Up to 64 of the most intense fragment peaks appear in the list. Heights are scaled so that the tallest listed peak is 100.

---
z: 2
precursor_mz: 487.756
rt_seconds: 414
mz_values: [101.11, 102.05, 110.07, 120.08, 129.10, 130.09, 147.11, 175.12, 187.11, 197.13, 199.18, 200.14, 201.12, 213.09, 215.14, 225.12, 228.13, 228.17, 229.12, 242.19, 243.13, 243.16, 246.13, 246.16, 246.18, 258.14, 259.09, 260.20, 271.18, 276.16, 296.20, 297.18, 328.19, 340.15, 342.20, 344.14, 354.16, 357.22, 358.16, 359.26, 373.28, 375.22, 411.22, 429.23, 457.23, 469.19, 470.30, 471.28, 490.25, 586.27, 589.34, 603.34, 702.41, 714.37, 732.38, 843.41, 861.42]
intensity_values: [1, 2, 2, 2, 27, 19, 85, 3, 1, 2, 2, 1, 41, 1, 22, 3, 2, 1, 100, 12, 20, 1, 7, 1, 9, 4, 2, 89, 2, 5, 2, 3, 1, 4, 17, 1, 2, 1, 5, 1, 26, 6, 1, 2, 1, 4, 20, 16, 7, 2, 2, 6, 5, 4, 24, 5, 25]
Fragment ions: 147.11 y1 +K, 276.16 y2 +E, 375.22 y3 +V, 490.25 y4 +D, 603.34 y5 +L, 732.38 y6 +E, 861.42 y7 +E, 243.13 b2 +IE, 129.10 y1-H2O, 130.09 y1-NH3, 258.14 y2-H2O, 357.22 y3-H2O, 714.37 y6-H2O, 843.41 y7-H2O, 225.12 b2-H2O, 354.16 b3-H2O, 215.14 a2, 328.19 LDV internal, 340.15 ELD-H2O internal, 358.16 ELD internal, 457.23 ELDV internal, 101.11 immonium K, 102.05 immonium E
Top hit: IEELDVEK, very high, 99%
Intensity explained: 42%
Backbone bonds with an ion: 7 of 7
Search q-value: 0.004

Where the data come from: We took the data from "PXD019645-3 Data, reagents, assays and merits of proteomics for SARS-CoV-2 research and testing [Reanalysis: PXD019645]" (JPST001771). Experimental condition: material: cells. Peptides were generated by digestion with trypsin. Which instrument? Orbitrap Fusion Lumos.